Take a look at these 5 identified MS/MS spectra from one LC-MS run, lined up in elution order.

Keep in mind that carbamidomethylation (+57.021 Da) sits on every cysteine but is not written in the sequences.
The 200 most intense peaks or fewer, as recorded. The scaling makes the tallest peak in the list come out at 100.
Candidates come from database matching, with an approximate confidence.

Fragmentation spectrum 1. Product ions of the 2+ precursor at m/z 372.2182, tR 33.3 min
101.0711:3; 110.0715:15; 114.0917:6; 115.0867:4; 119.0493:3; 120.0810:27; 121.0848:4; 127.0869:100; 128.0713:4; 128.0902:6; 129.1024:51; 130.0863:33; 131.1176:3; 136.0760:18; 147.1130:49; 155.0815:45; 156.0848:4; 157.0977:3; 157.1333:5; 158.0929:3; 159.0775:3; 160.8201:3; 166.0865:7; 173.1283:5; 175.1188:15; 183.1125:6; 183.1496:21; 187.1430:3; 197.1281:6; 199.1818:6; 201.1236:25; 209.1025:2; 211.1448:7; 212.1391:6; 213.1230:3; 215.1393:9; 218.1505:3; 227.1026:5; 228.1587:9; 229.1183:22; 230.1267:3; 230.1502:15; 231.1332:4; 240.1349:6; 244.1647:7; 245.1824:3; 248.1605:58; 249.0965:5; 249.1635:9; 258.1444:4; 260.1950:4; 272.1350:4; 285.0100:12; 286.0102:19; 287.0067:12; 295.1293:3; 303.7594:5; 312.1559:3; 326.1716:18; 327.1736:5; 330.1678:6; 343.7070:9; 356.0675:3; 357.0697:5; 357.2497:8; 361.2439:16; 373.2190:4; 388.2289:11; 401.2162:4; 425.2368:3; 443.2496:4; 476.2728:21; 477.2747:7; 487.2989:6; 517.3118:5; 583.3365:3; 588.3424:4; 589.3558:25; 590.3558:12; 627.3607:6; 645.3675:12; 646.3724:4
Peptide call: GPLDITK [98%]
Peak labels:
147.1130	y1
248.1605	y2
361.2439	y3
476.2728	y4
589.3558	y5
343.7070	y6++
155.0815	b2
129.1024	y1-H2O
130.0863	y1-NH3
230.1502	y2-H2O
231.1332	y2-NH3
230.1267	y4-NH3++
127.0869	a2
183.1496	PL-CO internal
187.1430	IT-CO internal
197.1281	IT-H2O internal
201.1236	LD-CO internal
211.1448	PL internal
215.1393	IT internal
229.1183	LD internal
312.1559	DIT-H2O internal
326.1716	PLD internal
330.1678	DIT internal
443.2496	LDIT internal
128.0902	a2 iso1
156.0848	b2 iso1
249.1635	y2 iso1
327.1736	PLD internal iso1
477.2747	y4 iso1
590.3558	y5 iso1

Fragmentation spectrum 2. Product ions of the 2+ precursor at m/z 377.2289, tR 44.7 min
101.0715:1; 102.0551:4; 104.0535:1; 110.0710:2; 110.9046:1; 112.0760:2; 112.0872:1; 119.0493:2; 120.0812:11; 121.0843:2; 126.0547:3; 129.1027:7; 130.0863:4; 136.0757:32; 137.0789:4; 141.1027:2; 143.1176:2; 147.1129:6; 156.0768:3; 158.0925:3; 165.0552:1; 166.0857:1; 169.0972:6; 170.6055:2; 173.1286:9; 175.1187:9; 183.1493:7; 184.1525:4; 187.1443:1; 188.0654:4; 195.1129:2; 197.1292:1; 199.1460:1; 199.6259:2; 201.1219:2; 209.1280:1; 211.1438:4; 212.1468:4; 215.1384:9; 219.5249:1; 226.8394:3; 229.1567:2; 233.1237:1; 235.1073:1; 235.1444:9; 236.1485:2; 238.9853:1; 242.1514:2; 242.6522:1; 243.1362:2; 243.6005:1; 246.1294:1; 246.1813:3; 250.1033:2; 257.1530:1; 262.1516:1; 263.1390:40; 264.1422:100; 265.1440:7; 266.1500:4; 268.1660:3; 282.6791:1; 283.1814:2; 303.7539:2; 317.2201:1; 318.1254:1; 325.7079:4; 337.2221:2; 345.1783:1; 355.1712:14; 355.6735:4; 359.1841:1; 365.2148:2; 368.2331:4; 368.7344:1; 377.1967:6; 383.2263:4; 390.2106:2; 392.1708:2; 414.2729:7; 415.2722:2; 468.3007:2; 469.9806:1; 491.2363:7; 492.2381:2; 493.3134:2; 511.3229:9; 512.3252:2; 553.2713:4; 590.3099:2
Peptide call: LEPPAVK [90%]
Peak labels:
147.1129	y1
246.1813	y2
317.2201	y3
414.2729	y4
511.3229	y5
243.1362	b2
129.1027	y1-H2O
130.0863	y1-NH3
229.1567	y2-NH3
215.1384	a2
102.0551	E immonium
415.2722	y4 iso1
512.3252	y5 iso1

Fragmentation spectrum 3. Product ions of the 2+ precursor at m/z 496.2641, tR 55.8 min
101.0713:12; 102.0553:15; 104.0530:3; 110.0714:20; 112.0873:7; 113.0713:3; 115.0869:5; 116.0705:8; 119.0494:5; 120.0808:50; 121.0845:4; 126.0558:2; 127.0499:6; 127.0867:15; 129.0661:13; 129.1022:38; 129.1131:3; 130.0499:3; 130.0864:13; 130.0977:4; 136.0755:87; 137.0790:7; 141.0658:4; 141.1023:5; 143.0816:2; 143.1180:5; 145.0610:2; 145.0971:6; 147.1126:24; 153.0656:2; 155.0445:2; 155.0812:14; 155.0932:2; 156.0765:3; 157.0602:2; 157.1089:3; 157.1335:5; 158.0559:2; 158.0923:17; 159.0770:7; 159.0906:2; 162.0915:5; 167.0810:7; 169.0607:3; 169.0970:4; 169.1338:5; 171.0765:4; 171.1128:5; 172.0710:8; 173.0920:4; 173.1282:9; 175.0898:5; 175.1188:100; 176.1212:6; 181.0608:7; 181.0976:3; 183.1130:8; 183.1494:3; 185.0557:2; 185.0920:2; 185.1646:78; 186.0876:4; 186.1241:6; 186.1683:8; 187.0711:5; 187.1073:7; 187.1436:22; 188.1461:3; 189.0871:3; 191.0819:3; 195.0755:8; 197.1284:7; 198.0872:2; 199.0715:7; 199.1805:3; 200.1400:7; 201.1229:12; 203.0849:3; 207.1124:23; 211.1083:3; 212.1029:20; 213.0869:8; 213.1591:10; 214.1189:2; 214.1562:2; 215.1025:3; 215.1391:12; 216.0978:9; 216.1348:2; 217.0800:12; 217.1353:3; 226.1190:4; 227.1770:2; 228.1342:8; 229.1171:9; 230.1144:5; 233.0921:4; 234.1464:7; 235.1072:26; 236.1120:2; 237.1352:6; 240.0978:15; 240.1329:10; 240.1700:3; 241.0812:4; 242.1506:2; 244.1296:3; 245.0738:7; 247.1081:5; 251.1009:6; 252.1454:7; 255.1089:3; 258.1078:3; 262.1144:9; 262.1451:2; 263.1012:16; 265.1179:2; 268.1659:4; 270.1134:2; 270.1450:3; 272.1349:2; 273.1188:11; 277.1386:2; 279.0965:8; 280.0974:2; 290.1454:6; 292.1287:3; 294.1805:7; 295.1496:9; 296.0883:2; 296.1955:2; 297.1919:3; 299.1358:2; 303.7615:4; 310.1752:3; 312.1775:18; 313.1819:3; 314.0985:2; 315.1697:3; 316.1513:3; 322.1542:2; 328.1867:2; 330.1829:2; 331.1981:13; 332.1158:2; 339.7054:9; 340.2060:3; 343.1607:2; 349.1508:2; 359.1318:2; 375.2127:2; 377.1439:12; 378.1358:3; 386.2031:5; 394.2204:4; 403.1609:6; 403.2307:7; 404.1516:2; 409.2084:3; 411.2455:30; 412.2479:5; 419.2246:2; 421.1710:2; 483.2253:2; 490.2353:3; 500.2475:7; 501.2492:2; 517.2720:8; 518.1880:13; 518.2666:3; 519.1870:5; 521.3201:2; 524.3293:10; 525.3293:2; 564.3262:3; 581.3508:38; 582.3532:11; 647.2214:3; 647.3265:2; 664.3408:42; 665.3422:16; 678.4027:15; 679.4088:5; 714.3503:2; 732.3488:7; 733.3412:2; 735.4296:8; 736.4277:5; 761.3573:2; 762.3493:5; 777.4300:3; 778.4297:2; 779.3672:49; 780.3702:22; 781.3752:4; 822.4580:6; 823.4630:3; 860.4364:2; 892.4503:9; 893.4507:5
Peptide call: VIDFNLDR [99%]
Peak labels:
175.1188	y1
290.1454	y2
403.2307	y3
517.2720	y4
664.3408	y5
779.3672	y6
892.4503	y7
213.1591	b2
328.1867	b3
157.1089	y1-H2O
158.0923	y1-NH3
272.1349	y2-H2O
273.1188	y2-NH3
386.2031	y3-NH3
500.2475	y4-NH3
761.3573	y6-H2O
310.1752	b3-H2O
185.1646	a2
343.1607	NLD internal
377.1439	DFN internal
112.0873	R-NH3 immonium
120.0808	F immonium
129.1131	R immonium
121.0845	F immonium iso1
176.1212	y1 iso1
186.1683	a2 iso1
501.2492	y4-NH3 iso1
665.3422	y5 iso1
780.3702	y6 iso1
781.3752	y6 iso2
893.4507	y7 iso1
Looks chimeric with: QEYDESGPGIVHR, charge 3, m/z 496.23; its peaks: b2 258.1078, y2 312.1775, y3 411.2455, b3 421.1710, y4 524.3293, y5 581.3508, y6 678.4027, y7 735.4296, y8 822.4580

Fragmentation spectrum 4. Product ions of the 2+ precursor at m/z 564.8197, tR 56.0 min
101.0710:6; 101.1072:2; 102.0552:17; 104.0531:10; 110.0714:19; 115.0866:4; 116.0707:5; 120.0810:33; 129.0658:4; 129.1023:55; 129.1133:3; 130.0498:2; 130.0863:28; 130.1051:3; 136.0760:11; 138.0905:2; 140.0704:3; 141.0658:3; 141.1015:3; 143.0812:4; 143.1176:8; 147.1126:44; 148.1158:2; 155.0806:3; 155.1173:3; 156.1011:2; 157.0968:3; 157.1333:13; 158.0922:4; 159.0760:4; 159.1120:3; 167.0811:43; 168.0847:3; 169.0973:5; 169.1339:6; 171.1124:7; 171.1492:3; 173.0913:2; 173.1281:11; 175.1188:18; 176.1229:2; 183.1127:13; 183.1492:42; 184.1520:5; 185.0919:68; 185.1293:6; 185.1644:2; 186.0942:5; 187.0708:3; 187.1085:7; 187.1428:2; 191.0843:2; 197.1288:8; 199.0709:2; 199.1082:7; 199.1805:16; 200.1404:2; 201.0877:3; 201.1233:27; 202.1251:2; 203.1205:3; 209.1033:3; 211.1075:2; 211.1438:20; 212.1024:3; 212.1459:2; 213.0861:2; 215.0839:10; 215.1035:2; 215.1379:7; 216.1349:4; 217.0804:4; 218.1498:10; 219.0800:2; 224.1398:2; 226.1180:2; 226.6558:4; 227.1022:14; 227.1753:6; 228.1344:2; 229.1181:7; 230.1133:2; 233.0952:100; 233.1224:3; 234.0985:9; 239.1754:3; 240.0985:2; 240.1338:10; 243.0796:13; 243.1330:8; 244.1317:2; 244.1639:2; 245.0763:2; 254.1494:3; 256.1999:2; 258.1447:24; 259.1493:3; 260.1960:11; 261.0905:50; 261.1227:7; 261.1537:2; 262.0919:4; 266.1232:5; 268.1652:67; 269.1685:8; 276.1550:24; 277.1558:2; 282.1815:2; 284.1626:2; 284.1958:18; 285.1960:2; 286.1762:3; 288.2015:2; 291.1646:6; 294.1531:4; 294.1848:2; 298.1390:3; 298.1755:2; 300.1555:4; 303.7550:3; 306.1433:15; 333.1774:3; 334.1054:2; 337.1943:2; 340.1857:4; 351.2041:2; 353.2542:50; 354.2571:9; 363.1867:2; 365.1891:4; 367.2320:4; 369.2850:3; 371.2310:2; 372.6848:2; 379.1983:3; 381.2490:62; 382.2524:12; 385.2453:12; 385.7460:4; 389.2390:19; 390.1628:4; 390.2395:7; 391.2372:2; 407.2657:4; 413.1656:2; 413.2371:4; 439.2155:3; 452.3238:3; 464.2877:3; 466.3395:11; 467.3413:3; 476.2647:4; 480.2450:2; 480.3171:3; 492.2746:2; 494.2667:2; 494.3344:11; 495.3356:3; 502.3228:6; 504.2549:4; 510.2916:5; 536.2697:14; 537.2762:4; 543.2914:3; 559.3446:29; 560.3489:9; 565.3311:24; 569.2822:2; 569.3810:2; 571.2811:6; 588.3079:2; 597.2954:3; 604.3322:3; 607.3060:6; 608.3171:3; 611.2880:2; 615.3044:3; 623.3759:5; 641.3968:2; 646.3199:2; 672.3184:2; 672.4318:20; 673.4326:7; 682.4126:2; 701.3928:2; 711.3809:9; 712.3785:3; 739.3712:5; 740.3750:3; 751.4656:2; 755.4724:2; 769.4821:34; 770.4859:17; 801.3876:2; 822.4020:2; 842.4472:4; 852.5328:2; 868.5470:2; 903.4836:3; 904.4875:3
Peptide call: EMVPLGLIEK [99%]
Peak labels:
147.1126	y1
276.1550	y2
389.2390	y3
502.3228	y4
559.3446	y5
672.4318	y6
769.4821	y7
385.2453	y7++
868.5470	y8
261.0905	b2
129.1023	y1-H2O
130.0863	y1-NH3
258.1447	y2-H2O
371.2310	y3-H2O
751.4656	y7-H2O
243.0796	b2-H2O
102.0552	a1
233.0952	a2
268.1652	PLG internal
284.1958	LGL internal
367.2320	VPLG internal
381.2490	PLGL internal
413.2371	GLIE internal
494.3344	PLGLI internal
623.3759	PLGLIE internal
101.1072	K immonium
104.0531	M immonium
148.1158	y1 iso1
234.0985	a2 iso1
259.1493	y2-H2O iso1
262.0919	b2 iso1
269.1685	PLG internal iso1
277.1558	y2 iso1
285.1960	LGL internal iso1
382.2524	PLGL internal iso1
385.7460	y7++ iso1
390.2395	y3 iso1
495.3356	PLGLI internal iso1
560.3489	y5 iso1
673.4326	y6 iso1
770.4859	y7 iso1
Looks chimeric with: EVVGHAPYEK, charge 2, m/z 564.79; its peaks: b2 229.1181, y3 439.2155, y4 536.2697, y5 607.3060, y7 801.3876

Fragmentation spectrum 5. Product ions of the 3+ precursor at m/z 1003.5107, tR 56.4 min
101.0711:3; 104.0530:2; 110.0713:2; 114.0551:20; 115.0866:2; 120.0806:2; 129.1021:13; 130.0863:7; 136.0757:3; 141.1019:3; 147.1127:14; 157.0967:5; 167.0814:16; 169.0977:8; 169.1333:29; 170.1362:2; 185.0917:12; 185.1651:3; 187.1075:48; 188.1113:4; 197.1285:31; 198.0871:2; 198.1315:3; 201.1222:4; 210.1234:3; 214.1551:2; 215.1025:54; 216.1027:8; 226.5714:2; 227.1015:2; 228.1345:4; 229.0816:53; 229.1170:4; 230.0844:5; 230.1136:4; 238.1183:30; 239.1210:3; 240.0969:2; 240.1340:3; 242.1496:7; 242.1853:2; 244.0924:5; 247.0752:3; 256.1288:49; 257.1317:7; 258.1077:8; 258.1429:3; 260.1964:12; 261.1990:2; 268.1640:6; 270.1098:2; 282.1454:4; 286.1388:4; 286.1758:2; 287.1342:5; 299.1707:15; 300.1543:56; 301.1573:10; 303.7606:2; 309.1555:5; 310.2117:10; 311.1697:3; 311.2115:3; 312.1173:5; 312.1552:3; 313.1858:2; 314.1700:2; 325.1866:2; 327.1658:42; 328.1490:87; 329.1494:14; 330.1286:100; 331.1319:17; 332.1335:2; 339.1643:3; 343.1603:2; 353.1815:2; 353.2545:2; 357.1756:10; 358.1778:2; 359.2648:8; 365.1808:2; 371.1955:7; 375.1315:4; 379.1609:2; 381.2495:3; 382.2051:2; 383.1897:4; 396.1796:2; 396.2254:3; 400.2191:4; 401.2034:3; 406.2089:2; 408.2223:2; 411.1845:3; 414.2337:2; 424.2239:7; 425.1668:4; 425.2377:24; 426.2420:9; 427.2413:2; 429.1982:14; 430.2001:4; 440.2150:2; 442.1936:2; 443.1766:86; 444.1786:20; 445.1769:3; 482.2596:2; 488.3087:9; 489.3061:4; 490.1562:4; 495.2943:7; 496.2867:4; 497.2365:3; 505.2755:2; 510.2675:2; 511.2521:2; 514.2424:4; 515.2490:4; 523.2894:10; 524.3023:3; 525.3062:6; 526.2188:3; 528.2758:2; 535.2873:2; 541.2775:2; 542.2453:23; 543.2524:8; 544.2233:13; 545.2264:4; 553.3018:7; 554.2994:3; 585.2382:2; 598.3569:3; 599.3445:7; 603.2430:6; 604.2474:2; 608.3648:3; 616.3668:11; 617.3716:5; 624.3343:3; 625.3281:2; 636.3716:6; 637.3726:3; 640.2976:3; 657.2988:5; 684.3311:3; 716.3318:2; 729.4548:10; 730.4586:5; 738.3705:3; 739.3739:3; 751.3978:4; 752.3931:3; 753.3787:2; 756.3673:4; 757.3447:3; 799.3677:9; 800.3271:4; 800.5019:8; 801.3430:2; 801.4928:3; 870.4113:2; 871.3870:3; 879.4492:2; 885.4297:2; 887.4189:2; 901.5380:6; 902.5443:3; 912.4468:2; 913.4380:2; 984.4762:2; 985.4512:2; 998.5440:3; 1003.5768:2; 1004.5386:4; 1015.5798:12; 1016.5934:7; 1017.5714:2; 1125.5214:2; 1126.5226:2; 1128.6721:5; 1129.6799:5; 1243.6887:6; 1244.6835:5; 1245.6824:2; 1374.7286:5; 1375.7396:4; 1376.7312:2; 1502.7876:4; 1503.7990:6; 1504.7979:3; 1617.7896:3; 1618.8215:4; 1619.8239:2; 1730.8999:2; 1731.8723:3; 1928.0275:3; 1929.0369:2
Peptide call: (+42.01)-ADVDVDVPSAAPVLDGAMDINTALQEVLK [99%]
Peak labels:
147.1127	y1
260.1964	y2
359.2648	y3
488.3087	y4
616.3668	y5
729.4548	y6
901.5380	y8
1015.5798	y9
1128.6721	y10
1243.6887	y11
1374.7286	y12
1502.7876	y14
1730.8999	y16
114.0551	b1
229.0816	b2
328.1490	b3
443.1766	b4
542.2453	b5
129.1021	y1-H2O
130.0863	y1-NH3
242.1853	y2-H2O
598.3569	y5-H2O
599.3445	y5-NH3
998.5440	y9-NH3
425.1668	b4-H2O
300.1543	a3
230.1136	SAA internal
238.1183	PSA-H2O internal
240.1340	AAP internal
244.0924	DGA internal
256.1288	PSA internal
268.1640	APV internal
286.1388	LDG internal
286.1758	TAL internal
287.1342	NTA internal
310.2117	PVL internal
312.1552	DVP internal
313.1858	ALQ internal
314.1700	VDV internal
327.1658	PSAA internal
330.1286	DVD internal
339.1643	QEV-H2O internal
343.1603	DIN internal
353.1815	LQE-H2O internal
357.1756	QEV internal
371.1955	LQE internal
375.1315	DGAM internal
381.2495	APVL internal
400.2191	INTA internal
414.2337	TALQ internal
425.2377	PVLD internal
429.1982	DVDV internal
482.2596	PVLDG internal
523.2894	PSAAPV internal
553.3018	PVLDGA internal
101.0711	Q immonium
104.0530	M immonium
230.0844	b2 iso1
239.1210	PSA-H2O internal iso1
257.1317	PSA internal iso1
261.1990	y2 iso1
301.1573	a3 iso1
329.1494	b3 iso1
331.1319	DVD internal iso1
332.1335	DVD internal iso2
358.1778	QEV internal iso1
426.2420	PVLD internal iso1
427.2413	PVLD internal iso2
430.2001	DVDV internal iso1
444.1786	b4 iso1
543.2524	b5 iso1
617.3716	y5 iso1
730.4586	y6 iso1
902.5443	y8 iso1
1129.6799	y10 iso1
1244.6835	y11 iso1
1245.6824	y11 iso2
1375.7396	y12 iso1
1376.7312	y12 iso2
1503.7990	y14 iso1
1504.7979	y14 iso2

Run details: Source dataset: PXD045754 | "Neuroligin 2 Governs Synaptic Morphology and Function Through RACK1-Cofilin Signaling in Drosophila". Taxonomy: Drosophila melanogaster. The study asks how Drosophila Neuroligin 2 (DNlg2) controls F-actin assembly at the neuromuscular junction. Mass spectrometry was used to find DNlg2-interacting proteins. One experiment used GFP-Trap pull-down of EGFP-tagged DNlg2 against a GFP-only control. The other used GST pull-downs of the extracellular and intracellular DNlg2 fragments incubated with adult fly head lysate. Pull-down of protein complexes from Drosophila adult head lysates with GFP-Trap agarose or GST antibody plus Protein A/G agarose; trypsin digestion; LC-MS/MS on Q Exactive; searched against UniProt Drosophila proteins. Digestion: trypsin. Instrument = Q Exactive; fragmentation = HCD.